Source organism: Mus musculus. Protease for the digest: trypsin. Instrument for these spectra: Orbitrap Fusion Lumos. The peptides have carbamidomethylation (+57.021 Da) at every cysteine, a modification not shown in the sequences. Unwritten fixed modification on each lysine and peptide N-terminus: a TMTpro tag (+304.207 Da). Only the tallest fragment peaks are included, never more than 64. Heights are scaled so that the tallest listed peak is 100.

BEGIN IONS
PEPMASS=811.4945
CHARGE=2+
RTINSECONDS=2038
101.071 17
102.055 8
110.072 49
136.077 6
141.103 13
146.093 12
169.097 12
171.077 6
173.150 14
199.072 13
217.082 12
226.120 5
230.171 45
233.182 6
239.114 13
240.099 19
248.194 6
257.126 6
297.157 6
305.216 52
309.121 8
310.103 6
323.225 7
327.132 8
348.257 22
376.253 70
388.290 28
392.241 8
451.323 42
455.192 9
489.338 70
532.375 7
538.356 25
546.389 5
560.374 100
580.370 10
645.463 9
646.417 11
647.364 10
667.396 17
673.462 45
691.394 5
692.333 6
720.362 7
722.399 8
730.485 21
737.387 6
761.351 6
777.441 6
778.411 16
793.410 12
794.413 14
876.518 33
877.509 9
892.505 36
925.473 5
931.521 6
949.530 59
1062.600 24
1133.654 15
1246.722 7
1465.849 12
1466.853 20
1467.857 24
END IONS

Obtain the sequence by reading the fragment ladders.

From precursor m/z 811.4945 and charge 2+, the neutral mass comes to 1620.974 Da.

y series, read from the C-terminus, beginning at water plus a proton (19.018):
y1 451.323: +432.305 = K(+304.21)
y2 538.356: +87.033 = S
y3 667.396: +129.040 = E
y5 892.505: +225.109 = a gap that fits P + Q (order open)
y6 949.530: +57.025 = G
y7 1062.600: +113.070 = L/I
y8 1133.654: +71.054 = A
y9 1246.722: +113.068 = L/I
Step from the final y ion to the whole peptide (MH+): 375.26 = A with the terminal +304.21

The b series goes from the N-terminus, and its starting value is a proton (1.007):
b1 376.253: +375.246 = A with the terminal +304.21
b2 489.338: +113.085 = L/I
b3 560.374: +71.036 = A
b4 673.462: +113.088 = L/I
b5 730.485: +57.023 = G

Putting the steps together: ALALG[gap 225.109]ESK. This is not a full sequence. L is written for L/I.

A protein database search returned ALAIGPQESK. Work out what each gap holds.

225.109 = PQ (calculated 225.111)
Peptide mass: 1620.970 Da (calculated).

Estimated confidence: 99%
Peak assignments:
b3	560.374
b1	376.253
b2	489.338
y6	949.530
whole tag	305.216
b4	673.462
y1	451.323
y5	892.505
y2	538.356
y7	1062.600
a1	348.257
b5	730.485
imm. Q	101.071
y3	667.396
y8	1133.654
ES-H2O internal	199.072
ES internal	217.082
a4	645.463
imm. E	102.055
a3	532.375
y9	1246.722
y6-H2O	931.521
y4-H2O	777.441
PQ internal	226.120